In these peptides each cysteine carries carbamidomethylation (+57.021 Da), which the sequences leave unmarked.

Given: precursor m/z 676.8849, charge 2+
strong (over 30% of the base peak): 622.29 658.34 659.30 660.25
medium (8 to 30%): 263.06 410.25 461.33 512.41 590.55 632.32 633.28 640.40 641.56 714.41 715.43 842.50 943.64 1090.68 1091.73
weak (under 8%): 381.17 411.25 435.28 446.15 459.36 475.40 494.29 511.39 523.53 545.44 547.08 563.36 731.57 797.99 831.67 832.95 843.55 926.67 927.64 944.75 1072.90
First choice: LGNLIGYVIFPF [45%]; or LGNLIGYVLFPF [45%]
Explained peaks (top candidate):
  263.06 y2
  410.25 y3
  523.53 y4
  622.29 y5
  842.50 y7
  511.39 b5
  731.57 b7
  943.64 b9
  1090.68 b10
  381.17 b4-17
  494.29 b5-17
  714.41 b7-17
  926.67 b9-17
  411.25 y3 isotope
  715.43 b7-17 isotope
  843.55 y7 isotope
  944.75 b9 isotope
  1091.73 b10 isotope

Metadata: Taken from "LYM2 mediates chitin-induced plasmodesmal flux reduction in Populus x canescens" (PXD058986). Sample origin: Populus tremula x Populus alba. Peptides were generated by digestion with trypsin. Instrument: LTQ Orbitrap Velos. Low-resolution MS/MS; allow 0.5 m/z on fragment masses.